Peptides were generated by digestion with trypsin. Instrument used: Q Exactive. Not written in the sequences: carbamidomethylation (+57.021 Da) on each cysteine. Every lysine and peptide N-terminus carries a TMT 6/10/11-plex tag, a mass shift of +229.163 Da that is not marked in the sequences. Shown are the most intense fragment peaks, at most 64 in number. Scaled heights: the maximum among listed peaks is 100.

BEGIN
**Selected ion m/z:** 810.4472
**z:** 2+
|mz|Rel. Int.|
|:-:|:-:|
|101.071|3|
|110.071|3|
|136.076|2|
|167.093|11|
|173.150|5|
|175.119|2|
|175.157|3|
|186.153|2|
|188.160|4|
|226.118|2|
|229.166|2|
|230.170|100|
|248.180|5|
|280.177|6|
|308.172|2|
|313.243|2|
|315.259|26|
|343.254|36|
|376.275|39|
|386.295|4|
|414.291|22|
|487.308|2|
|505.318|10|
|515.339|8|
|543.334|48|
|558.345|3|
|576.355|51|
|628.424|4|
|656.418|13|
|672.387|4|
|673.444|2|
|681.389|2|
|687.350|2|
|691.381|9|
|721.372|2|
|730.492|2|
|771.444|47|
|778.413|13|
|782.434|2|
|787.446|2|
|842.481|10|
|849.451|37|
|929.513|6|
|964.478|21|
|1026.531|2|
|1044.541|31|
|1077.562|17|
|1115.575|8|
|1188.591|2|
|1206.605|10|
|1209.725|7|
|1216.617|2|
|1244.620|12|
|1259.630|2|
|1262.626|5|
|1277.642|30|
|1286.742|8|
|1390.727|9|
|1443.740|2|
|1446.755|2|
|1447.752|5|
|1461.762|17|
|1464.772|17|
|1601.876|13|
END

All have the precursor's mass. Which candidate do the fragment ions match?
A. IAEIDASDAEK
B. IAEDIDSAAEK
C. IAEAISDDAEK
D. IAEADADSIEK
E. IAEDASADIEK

(A)

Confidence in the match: 0.99
Identified fragments:
whole tag 230.170
a1 315.259
b1 343.254
y1 376.275
a2 386.295
b2 414.291
y2-18 487.308
y2 505.318
a3 515.339
b3 543.334
y3-18 558.345
y3 576.355
a4 628.424
b4 656.418
y4 691.381
b5 771.444
y5 778.413
b6 842.481
y6 849.451
b7 929.513
y7 964.478
b8-18 1026.531
b8 1044.541
y8 1077.562
b9 1115.575
y9-18 1188.591
y9 1206.605
a10 1216.617
b10 1244.620
y10-18 1259.630
y10 1277.642